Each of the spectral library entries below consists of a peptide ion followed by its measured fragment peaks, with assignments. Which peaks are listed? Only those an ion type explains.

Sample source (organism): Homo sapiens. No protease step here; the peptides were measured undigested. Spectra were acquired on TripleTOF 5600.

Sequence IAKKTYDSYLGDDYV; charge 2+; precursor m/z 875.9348
136.078 100 Imm-Y
281.150 23 y2
423.305 15 b4-18
542.364 13 b5
681.314 30 y6
735.866 14 b13^2
817.383 22 b14^2
907.481 23 b8
1070.550 24 b9
1155.633 26 a10
1165.640 42 b10-18
1183.638 25 b10
1355.697 18 b12
1470.702 19 b13
ID confidence: 0.99